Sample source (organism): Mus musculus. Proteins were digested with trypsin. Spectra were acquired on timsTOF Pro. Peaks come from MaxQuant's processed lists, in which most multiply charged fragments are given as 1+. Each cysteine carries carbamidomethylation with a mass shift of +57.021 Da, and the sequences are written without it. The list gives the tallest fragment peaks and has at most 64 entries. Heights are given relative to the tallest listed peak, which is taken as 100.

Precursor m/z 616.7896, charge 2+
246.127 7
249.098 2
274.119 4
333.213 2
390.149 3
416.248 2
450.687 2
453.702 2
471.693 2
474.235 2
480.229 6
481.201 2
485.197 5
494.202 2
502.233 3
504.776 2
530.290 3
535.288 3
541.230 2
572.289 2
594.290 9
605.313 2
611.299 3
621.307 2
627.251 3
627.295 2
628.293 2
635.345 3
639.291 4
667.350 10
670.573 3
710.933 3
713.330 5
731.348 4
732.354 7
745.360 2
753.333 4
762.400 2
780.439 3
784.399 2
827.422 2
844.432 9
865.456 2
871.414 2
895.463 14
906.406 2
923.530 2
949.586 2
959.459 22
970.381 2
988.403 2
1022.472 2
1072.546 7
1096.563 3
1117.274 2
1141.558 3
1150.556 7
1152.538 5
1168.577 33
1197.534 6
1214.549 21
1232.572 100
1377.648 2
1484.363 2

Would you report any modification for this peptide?
Yes. The peptide carries the following: oxidation on M7.

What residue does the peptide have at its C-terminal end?
Lysine, written K.

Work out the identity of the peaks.
333.213 y3 +SVK, 594.290 y5 +NM[Oxidation], 731.348 y6 +H, 844.432 y7 +I, 959.459 y8 +D, 480.229 y8 2+, 1072.546 y9 +L, 274.119 b2 +CL, 502.233 b4 +DI, 639.291 b5 +H, 753.333 b6 +N, 450.687 b7 2+ +M[Oxidation], 494.202 b8 2+ +S, 416.248 y4-CH4SO, 530.290 y5-CH4SO, 667.350 y6-CH4SO, 713.330 y6-H2O, 780.439 y7-CH4SO, 895.463 y8-CH4SO, 970.381 b8-NH3, 485.197 b8-H2O 2+, 1022.472 b9-CH4SO, 246.127 a2, 474.235 a4, 611.299 a5, 1232.572 precursor

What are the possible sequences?
1. CLDIHNM[Oxidation]SVK: 0.99